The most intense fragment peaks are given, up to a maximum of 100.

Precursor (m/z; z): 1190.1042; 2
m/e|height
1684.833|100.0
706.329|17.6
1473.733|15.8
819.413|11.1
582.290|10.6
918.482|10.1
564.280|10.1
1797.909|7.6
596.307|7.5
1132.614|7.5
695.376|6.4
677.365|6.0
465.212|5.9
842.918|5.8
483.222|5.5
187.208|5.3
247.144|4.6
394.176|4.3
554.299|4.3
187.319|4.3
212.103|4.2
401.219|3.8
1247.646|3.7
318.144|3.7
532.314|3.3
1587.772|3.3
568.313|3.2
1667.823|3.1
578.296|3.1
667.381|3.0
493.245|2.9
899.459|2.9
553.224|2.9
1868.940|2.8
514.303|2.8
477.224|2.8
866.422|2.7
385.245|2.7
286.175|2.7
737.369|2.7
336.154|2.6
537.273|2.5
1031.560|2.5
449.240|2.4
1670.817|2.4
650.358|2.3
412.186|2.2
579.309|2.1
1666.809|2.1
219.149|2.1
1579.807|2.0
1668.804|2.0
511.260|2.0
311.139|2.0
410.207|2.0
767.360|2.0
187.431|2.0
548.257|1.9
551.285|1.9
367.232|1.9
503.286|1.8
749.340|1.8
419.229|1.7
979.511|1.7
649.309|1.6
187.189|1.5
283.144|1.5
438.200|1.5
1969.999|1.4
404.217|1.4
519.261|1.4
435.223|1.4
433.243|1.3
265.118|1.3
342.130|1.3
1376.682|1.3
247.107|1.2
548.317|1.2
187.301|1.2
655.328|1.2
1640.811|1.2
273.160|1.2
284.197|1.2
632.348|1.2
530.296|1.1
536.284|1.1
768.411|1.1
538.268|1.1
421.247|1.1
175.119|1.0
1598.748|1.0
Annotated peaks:
  175.12 y(1)
  477.22 y(4)
  548.26 y(5)
  649.31 y(6)
  706.33 y(7)
  819.41 y(8)
  918.48 y(9)
  1031.56 y(10)
  1132.61 y(11)
  1247.65 y(12)
  1376.68 y(13)
  1473.73 y(14)
  737.37 y(14)++
  1587.77 y(15)
  1684.83 y(16)
  842.92 y(16)++
  1797.91 y(17)
  899.46 y(17)++
  1868.94 y(18)
  1970.00 y(19)
  247.14 b(2)
  410.21 b(3)
  511.26 b(4)
  582.29 b(5)
  695.38 b(6)
  1666.81 y(16)-H2O
  493.25 b(4)-H2O
  564.28 b(5)-H2O
  677.37 b(6)-H2O
  219.15 a(2)
  554.30 a(5)
  667.38 a(6)
  212.10 int. PN
  247.11 int. YT-H2O
  265.12 int. YT
  283.14 int. FY-CO
  286.18 int. TAL
  311.14 int. FY
  318.14 int. YTA-H2O
  336.15 int. YTA
  342.13 int. PED
  394.18 int. FYT-H2O
  412.19 int. FYT
  438.20 int. PNPE
  449.24 int. YTAL
  483.22 int. FYTA
  553.22 int. PNPED
  655.33 int. PEDTIV
  1667.82 y(16)-H2O iso1
Suggested sequence: VFYTALPNPEDTIVIGTAGC[Propionamide]AR
Assignment confidence: 0.70

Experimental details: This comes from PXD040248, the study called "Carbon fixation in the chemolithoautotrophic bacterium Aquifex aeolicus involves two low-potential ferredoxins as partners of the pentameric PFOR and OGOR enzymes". The sample material stems from Aquifex aeolicus. Experimental condition: strain: VF5; material: cells; medium: SME mineral medium with H2/CO2 and thiosulfate; time: late exponential phase; extract: soluble fraction. Cleavage enzyme: trypsin. Fragmentation was carried out by HCD, with Q Exactive as the instrument.